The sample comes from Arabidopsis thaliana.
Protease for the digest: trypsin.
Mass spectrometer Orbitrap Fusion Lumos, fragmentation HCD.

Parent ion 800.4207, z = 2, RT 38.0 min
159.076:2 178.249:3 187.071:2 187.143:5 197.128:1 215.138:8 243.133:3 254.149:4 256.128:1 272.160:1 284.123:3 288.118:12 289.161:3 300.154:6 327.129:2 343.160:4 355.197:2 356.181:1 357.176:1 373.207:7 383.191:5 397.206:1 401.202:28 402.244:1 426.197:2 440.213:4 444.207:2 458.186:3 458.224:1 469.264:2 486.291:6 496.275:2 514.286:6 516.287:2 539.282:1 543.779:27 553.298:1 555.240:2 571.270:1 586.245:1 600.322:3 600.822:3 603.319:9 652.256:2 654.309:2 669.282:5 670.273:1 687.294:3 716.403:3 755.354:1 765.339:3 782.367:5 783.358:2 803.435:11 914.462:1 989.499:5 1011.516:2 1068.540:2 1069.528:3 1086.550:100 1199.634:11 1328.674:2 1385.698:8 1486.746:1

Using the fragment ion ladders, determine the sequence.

From precursor m/z 800.4207 and charge 2+, the neutral mass comes to 1598.827 Da.

Start at 19.018 (water plus a proton) and follow the y series from the C-terminus:
y2 289.161: +270.143 = a gap, perhaps N + R
y3 402.244: +113.083 = L/I
y4 516.287: +114.043 = N
y5 603.319: +87.032 = S
y6 716.403: +113.084 = L/I
y7 803.435: +87.032 = S
y8 989.499: +186.064 = E(+57.02)
y9 1086.550: +97.051 = P
y10 1199.634: +113.084 = L/I
y11 1328.674: +129.040 = E
y12 1385.698: +57.024 = G
y13 1486.746: +101.048 = T
From the last y ion up to MH+: 113.09 = L/I

For the b series, read from the N-terminus and start from a proton (1.007):
b2 215.138: +214.131 = a gap, perhaps L/I + T
b3 272.160: +57.022 = G
b4 401.202: +129.042 = E
b5 514.286: +113.084 = L/I

Reading, N- to C-terminus: LTGELPE[Carbamidomethyl]SLSNL[270.143 Da] (unresolved stretches are given as masses). Mass does not tell L from I, so L stands for either.

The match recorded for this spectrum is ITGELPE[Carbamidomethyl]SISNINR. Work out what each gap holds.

270.143 Da is NR, whose residues add up to 270.144.
Peptide mass: 1598.826 Da (calculated).

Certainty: 90%
Fragment matches: 159.08 (int. TG); 187.07 (int. GE); 187.14 (a2); 197.13 (b2-H2O); 215.14 (b2); 243.13 (int. EL); 254.15 (b3-H2O); 256.13 (int. PE[Carbamidomethyl]-CO); 272.16 (b3); 284.12 (int. PE[Carbamidomethyl]); 288.12 (int. TGE); 289.16 (y2); 300.15 (int. GEL); 373.21 (a4); 383.19 (b4-H2O); 397.21 (int. LPE[Carbamidomethyl]); 401.20 (b4); 402.24 (y3); 486.29 (a5); 496.28 (b5-H2O); 514.29 (b5); 516.29 (y4); 543.78 (y9 2+); 571.27 (int. PE[Carbamidomethyl]SIS); 600.32 (y10 2+); 600.82 (y10 2+ iso1); 603.32 (y5); 716.40 (y6); 803.44 (y7); 989.50 (y8); 1068.54 (y9-H2O); 1069.53 (y9-NH3); 1086.55 (y9); 1199.63 (y10); 1328.67 (y11); 1385.70 (y12); 1486.75 (y13)